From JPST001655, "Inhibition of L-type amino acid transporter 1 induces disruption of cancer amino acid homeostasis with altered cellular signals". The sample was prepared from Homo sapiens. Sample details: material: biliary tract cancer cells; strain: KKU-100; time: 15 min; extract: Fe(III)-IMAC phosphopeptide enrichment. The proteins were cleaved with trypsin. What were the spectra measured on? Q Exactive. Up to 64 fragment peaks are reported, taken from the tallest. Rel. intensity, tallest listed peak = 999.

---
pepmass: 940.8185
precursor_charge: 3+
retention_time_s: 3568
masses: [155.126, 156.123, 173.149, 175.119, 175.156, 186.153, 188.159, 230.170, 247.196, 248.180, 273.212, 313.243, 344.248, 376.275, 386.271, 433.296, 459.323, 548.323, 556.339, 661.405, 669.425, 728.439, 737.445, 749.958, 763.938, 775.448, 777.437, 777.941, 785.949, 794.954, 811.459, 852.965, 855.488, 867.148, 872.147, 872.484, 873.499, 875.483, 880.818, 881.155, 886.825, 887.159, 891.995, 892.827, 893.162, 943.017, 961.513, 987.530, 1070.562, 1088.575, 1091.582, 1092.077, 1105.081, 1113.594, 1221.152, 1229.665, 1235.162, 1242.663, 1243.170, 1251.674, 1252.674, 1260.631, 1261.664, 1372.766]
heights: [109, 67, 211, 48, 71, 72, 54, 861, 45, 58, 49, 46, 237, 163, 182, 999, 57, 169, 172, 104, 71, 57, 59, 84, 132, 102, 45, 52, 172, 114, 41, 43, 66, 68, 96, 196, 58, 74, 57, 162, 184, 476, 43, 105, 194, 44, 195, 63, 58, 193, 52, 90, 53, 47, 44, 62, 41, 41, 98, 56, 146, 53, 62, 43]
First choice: [TMT6plex]-RTSLGEVS[Phospho]K[TMT6plex]GDTM[Oxidation]ENLDGK[TMT6plex]
P(correct): 0.75
Runners-up: [TMT6plex]-RTS[Phospho]LGEVSK[TMT6plex]GDTM[Oxidation]ENLDGK[TMT6plex] (prob. 0.10); [TMT6plex]-RTSLGEVSK[TMT6plex]GDT[Phospho]M[Oxidation]ENLDGK[TMT6plex] (prob. 0.10)
From protein: Neurabin-1 (PPP1R9A, Q9ULJ8) | Location: 838-856 | Organism: Homo sapiens | Measured neutral mass: 2819.434 Da
Ion assignments for the first candidate: y1 at 376.275; y2 at 433.296; y3 at 548.323; y4 at 661.405; y5 at 775.448; b1 at 386.271; b6 at 873.499; y7-CH4SO at 987.530; y8-CH4SO at 1088.575; y10-CH4SO at 1260.631; b3-H2O at 556.339; b4-H2O at 669.425; b6-H2O at 855.488; b10-H3PO4^2+ at 728.439; b11-H3PO4^2+ at 785.949; a2 at 459.323; whole tag at 230.170